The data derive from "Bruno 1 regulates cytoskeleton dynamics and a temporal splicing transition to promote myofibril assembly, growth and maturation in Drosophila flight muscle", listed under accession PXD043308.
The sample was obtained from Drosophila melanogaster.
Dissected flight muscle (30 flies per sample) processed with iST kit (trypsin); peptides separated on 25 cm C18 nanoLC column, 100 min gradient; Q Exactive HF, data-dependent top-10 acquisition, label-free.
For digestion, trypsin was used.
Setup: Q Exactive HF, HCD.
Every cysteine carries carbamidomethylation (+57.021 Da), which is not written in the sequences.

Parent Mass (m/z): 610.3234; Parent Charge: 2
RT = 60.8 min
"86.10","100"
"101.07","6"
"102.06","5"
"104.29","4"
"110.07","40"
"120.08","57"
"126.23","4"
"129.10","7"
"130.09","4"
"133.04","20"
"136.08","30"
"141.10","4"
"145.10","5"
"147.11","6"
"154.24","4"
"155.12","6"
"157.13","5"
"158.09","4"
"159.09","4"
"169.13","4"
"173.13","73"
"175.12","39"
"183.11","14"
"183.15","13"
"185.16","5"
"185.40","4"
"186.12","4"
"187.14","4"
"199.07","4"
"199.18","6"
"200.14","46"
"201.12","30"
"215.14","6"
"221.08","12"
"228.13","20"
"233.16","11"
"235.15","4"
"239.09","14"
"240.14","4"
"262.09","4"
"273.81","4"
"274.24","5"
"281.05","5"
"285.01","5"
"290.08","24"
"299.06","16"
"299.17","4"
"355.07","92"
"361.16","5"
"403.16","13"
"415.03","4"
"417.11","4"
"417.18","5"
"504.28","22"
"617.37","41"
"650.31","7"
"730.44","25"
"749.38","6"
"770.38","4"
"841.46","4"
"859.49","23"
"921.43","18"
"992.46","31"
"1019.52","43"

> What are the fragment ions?
* 175.12 = y1
* 504.28 = y4
* 617.37 = y5
* 730.44 = y6
* 859.49 = y7
* 1019.52 = y8
* 201.12 = b2
* 361.16 = b3
* 158.09 = y1-NH3
* 183.11 = b2-H2O
* 173.13 = a2
* 187.14 = int LT-CO
* 215.14 = int LT
* 262.09 = int CE-CO
* 290.08 = int CE
* 403.16 = int ICE
* 86.10 = immonium L/I
* 102.06 = immonium E
* 133.04 = immonium C(cam)

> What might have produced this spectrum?
SICEILTLDR [99%]

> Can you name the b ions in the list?
b2 and b3.

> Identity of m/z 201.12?
m/z 201.12 represents b2, namely the first 2 residues (SI), charge 1+.

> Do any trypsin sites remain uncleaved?
No site was missed.